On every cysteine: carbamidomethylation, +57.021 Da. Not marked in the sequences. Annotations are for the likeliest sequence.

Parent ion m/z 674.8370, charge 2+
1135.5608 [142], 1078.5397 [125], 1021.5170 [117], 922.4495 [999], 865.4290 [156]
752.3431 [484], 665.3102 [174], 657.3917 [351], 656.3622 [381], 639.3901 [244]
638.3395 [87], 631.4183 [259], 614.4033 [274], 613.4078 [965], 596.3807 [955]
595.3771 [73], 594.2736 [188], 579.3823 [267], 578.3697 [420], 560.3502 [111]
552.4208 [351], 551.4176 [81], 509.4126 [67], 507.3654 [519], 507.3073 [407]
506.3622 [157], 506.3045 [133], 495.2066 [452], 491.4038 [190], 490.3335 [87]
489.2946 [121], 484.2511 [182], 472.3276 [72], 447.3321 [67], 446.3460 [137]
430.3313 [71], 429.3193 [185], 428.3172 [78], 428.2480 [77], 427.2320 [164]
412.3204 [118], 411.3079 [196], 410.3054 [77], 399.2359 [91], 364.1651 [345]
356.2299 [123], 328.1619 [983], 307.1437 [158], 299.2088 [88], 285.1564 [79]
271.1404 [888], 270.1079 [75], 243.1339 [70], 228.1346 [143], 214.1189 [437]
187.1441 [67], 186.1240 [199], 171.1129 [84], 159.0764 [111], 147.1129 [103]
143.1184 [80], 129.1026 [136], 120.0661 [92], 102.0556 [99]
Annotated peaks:
* 147.1129 = y(1)
* 307.1437 = y(2)
* 364.1651 = y(3)
* 495.2066 = y(4)
* 594.2736 = y(5)
* 665.3102 = y(6)
* 752.3431 = y(7)
* 865.4290 = y(8)
* 922.4495 = y(9)
* 1021.5170 = y(10)
* 1078.5397 = y(11)
* 1135.5608 = y(12)
* 214.1189 = b(2)
* 271.1404 = b(3)
* 328.1619 = b(4)
* 427.2320 = b(5)
* 484.2511 = b(6)
* 129.1026 = y(1)-H2O
* 186.1240 = a(2)
* 399.2359 = a(5)
* 143.1184 = int LG-CO
* 159.0764 = int SA
* 171.1129 = int LG
* 228.1346 = int LGG
Best candidate: (carb)-GLGGVGLSAVMGCK
Match confidence: 99%
Other candidates: -
Modifications: carbamylation on the N-terminus; Molecular formula: C55H97N17O18S2; Precursor mass error: -3.3 ppm; Share of listed intensity explained: 46%; Bond coverage: 12 of 13; Order taken from the database: G1-L2

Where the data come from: Organism: Homo sapiens. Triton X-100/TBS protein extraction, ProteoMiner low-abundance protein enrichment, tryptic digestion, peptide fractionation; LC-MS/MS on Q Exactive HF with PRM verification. Sample details: material: liver tissue; method: LC-MS/MS, Q Exactive HF. The method of fragmentation was HCD.